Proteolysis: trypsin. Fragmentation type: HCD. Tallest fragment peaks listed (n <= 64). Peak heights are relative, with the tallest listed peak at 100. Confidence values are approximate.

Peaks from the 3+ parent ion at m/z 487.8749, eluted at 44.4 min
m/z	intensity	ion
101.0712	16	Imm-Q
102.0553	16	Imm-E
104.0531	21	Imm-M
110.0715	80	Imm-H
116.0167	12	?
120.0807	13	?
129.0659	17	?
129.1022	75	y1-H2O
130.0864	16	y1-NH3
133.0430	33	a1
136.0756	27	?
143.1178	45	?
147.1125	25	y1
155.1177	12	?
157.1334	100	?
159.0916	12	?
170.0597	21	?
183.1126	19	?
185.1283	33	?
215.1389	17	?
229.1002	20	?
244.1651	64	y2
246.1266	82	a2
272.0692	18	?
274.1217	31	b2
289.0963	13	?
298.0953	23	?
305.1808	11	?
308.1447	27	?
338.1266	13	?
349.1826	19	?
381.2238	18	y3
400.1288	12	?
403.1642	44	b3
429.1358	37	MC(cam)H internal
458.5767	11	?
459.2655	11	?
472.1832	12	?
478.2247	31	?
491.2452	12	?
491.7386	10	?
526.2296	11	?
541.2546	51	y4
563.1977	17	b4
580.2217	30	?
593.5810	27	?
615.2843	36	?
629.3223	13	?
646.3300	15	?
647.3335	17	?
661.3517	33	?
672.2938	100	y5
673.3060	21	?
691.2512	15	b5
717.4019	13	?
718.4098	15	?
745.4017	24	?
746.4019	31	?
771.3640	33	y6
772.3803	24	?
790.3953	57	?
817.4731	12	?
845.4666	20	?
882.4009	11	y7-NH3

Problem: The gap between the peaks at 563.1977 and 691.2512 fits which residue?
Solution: A difference of 128.0535 is observed; it matches glutamine (Q), residue mass 128.0586.

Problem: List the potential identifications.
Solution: C(cam)LEC(cam)QVMC(cam)HPK - 0.99

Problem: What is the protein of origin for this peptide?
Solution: Citron Rho-interacting kinase (CIT, O14578), residues 1392 to 1402.

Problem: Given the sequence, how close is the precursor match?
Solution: Theoretical m/z = 487.8750, thus error = -0.3 ppm.

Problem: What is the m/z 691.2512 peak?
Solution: The ion b5 gives the peak at m/z 691.2512; it corresponds to the first 5 residues (CLECQ), charge 1+.